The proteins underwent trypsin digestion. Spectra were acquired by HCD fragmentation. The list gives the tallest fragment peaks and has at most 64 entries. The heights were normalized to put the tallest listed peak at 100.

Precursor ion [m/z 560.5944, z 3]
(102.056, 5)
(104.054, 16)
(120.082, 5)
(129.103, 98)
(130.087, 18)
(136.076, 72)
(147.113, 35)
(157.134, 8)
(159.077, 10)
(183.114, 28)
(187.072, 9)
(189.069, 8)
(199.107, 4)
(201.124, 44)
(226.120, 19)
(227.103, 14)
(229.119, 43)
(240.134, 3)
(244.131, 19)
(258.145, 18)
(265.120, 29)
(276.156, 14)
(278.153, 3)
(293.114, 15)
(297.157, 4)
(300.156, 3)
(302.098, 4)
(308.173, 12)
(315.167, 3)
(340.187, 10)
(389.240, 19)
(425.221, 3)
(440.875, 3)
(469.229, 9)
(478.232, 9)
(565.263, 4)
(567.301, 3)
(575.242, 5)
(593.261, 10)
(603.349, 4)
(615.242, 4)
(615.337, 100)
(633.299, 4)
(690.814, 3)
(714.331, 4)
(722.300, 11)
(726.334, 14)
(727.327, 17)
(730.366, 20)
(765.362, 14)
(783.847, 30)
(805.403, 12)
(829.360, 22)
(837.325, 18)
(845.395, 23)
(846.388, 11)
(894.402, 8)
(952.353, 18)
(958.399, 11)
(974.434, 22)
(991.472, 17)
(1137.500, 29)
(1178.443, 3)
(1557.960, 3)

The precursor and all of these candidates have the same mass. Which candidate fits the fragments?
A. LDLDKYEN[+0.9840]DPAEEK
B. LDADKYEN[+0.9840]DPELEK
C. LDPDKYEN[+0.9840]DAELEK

Pick B, LDADKYEN[+0.9840]DPELEK. Matched fragment ions of the b and y series: 5 for A, 15 for B and 6 for C.

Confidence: 0.99
Identified fragments: 147.11 y1; 276.16 y2; 389.24 y3; 615.34 y5; 308.17 y5++; 730.37 y6; 845.40 y7; 974.43 y8; 1137.50 y9; 633.30 y10++; 690.81 y11++; 726.33 y12++; 783.85 y13++; 229.12 b2; 300.16 b3; 129.10 y1-H2O; 130.09 y1-NH3; 258.15 y2-H2O; 201.12 a2; 159.08 DA-CO internal; 187.07 DA internal; 199.11 PE-CO internal; 227.10 PE internal; 244.13 DK internal; 302.10 DAD internal; 315.17 ADK internal; 340.19 PEL internal; 469.23 PELE internal; 478.23 ADKY internal; 102.06 immonium E; 136.08 immonium Y
Probable co-eluting peptide: YEDM[+15.9949]AAFMK [z=2] - 278.15 y2; 293.11 b2; 425.22 y3; 567.30 y5; 714.33 y6; 829.36 y7; 958.40 y8